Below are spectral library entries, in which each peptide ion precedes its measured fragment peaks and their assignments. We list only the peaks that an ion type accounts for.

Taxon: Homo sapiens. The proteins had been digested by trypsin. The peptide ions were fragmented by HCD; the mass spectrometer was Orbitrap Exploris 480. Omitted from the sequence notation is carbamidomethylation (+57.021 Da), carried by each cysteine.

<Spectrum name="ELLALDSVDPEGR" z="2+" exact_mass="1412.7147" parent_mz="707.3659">
<peakList>
  <pt mz="157.13" intensity="6" label="int(LA-28)"/>
  <pt mz="185.13" intensity="9" label="int(LA)"/>
  <pt mz="215.14" intensity="31" label="a2"/>
  <pt mz="225.12" intensity="4" label="b2-18"/>
  <pt mz="232.14" intensity="11" label="y2"/>
  <pt mz="243.13" intensity="64" label="b2"/>
  <pt mz="300.16" intensity="6" label="int(ALD)"/>
  <pt mz="338.21" intensity="37" label="b3-18"/>
  <pt mz="356.22" intensity="25" label="b3"/>
  <pt mz="399.26" intensity="4" label="a4"/>
  <pt mz="409.25" intensity="18" label="b4-18"/>
  <pt mz="413.24" intensity="6" label="int(LALD)"/>
  <pt mz="427.26" intensity="30" label="b4"/>
  <pt mz="458.24" intensity="64" label="y4"/>
  <pt mz="512.35" intensity="4" label="a5"/>
  <pt mz="540.34" intensity="5" label="b5"/>
  <pt mz="573.26" intensity="19" label="y5"/>
  <pt mz="672.33" intensity="11" label="y6"/>
  <pt mz="759.36" intensity="33" label="y7"/>
  <pt mz="874.39" intensity="100" label="y8"/>
  <pt mz="987.47" intensity="75" label="y9"/>
  <pt mz="1058.51" intensity="56" label="y10"/>
  <pt mz="1171.59" intensity="18" label="y11"/>
</peakList>
</Spectrum>
How sure: 0.99